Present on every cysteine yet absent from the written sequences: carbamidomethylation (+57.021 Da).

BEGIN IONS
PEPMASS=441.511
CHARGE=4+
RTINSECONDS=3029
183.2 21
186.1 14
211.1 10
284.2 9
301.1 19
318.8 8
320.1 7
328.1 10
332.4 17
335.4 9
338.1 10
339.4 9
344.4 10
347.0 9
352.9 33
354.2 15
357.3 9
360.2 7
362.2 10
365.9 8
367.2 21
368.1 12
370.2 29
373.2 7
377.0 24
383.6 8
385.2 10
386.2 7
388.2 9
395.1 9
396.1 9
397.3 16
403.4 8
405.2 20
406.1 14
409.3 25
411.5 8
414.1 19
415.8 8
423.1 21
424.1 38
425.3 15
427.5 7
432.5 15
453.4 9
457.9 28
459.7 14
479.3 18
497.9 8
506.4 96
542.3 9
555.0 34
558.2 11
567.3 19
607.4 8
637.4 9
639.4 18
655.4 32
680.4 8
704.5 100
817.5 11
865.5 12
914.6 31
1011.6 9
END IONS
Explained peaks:
* 479.3 = y4
* 607.4 = y5
* 704.5 = y6
* 352.9 = y6²⁺
* 817.5 = y7
* 409.3 = y7²⁺
* 914.6 = y8
* 457.9 = y8²⁺
* 1011.6 = y9
* 506.4 = y9²⁺
* 555.0 = y10²⁺
* 186.1 = b2
* 301.1 = b3
* 414.1 = b4
* 542.3 = b5
* 655.4 = b6
* 377.0 = b7²⁺
* 425.3 = b8²⁺
Top candidate: GQDIKIPPPLPQFGKK
Match confidence: 0.99
Mods: none
Calculated monoisotopic mass: 1762.0141 Da
Intensity explained: 48%
From protein: Creatine kinase S-type, mitochondrial (CKMT2, A0A6J0TID5)
Location: 404-419
Taxon: Pogona vitticeps
Neutral mass: 1762.015 Da
Order not fixed by the main ion series: G1-Q2, F13-K16

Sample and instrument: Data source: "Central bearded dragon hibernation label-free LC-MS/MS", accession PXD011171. Origin (species): Pogona vitticeps. Proteins were subjected to digestion with trypsin. Instrument of acquisition: Orbitrap Fusion Lumos. Fragments were measured at unit resolution, so match them within 0.5 m/z.